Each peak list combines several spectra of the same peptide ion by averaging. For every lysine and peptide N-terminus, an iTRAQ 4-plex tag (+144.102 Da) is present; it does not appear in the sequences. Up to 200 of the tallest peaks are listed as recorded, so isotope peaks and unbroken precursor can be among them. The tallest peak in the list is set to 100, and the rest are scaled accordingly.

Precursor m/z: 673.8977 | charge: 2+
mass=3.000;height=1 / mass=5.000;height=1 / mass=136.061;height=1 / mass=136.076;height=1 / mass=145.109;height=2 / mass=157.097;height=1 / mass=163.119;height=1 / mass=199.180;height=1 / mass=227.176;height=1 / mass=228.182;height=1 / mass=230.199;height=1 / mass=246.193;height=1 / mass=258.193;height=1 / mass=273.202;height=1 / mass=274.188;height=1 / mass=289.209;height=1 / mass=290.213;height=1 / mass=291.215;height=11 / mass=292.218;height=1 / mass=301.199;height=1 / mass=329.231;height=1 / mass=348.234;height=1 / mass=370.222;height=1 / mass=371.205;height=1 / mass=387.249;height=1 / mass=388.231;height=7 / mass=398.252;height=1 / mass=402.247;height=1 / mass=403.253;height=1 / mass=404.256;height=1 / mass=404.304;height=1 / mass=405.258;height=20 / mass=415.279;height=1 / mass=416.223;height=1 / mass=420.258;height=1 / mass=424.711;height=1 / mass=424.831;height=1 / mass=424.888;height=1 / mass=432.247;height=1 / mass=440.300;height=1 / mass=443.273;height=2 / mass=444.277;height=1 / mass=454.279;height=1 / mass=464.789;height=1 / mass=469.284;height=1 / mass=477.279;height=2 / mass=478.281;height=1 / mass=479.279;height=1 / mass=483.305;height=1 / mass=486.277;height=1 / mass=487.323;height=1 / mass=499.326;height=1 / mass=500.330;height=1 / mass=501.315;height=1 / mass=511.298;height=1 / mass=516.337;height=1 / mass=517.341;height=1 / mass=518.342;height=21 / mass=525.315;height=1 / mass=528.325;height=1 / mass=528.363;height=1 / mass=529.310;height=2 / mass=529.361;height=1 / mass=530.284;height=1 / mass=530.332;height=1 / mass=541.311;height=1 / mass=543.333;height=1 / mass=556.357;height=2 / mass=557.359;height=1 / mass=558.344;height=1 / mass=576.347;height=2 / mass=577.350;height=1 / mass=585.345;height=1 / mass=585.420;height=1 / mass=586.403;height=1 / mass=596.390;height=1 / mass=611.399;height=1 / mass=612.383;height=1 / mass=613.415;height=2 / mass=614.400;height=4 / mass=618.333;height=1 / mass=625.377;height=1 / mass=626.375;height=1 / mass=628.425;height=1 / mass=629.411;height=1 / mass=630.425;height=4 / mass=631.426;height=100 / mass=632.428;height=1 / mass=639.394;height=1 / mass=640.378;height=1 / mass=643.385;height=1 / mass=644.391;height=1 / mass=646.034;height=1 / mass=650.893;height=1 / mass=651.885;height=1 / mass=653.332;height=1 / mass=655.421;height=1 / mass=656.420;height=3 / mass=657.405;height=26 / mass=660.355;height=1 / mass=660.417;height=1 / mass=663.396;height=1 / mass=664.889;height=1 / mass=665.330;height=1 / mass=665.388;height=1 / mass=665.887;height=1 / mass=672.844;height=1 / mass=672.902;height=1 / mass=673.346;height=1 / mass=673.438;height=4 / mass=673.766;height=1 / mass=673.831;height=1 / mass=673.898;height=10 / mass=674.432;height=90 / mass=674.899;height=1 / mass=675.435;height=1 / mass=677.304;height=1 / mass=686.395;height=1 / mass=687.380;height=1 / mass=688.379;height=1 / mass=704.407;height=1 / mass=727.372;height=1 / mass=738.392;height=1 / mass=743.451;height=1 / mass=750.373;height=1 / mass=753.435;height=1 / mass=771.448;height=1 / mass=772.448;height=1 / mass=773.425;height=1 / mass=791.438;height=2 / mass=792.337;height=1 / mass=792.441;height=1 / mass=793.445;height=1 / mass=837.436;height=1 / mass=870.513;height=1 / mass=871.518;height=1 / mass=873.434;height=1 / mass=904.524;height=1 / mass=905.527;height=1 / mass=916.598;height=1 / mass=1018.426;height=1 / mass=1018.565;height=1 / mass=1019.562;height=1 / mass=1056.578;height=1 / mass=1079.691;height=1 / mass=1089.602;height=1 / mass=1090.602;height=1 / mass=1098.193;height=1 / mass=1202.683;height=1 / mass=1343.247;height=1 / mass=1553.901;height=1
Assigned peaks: tag ion = 145.109; a1 = 230.199; b1 = 258.193; y1-H2O = 273.202; y1-NH3 = 274.188; y1 = 291.215; y1 13C = 292.218; b2 = 329.231; y2-H2O = 402.247; y2-H2O 13C = 403.253; a3 = 415.279; y2 = 420.258; b3 = 443.273; b3 13C = 444.277; y3 = 477.279; y3 13C = 478.281; y3 13C2 = 479.279; a4 = 528.363; a4 13C = 529.361; b4 = 556.357; b4 13C = 557.359; y4-H2O = 558.344; y4 = 576.347; y4 13C = 577.350; b5-H2O = 625.377; b5-H2O 13C = 626.375; b5 = 643.385; b5 13C = 644.391; prec-H2O++ = 664.889; prec-NH3++ = 665.388; prec-NH3++ 13C = 665.887; prec++ = 673.898; y5-H2O = 686.395; y5-NH3 = 687.380; y5-NH3 13C = 688.379; y5 = 704.407; a6 = 743.451; b6-H2O = 753.435; b6 = 771.448; b6 13C = 772.448; y6-H2O = 773.425; y6 = 791.438; y6 13C = 792.441; y6 13C2 = 793.445; b7 = 870.513; b7 13C = 871.518; y7 = 904.524; y7 13C = 905.527; y8 = 1018.565; y8 13C = 1019.562; b9 = 1056.578; y9 = 1089.602; y9 13C = 1090.602
Match: LANISQVGEK
Probability: 90%
Mods: only the fixed ones; Chemical formula: C53[13C]6H103N15[15N]2O18; Explained intensity: 14%; Bonds covered: 9 of 9; Order not shown by the fragments: none

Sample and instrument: Sample organism: Plasmodium falciparum. Peptide fragmentation: HCD.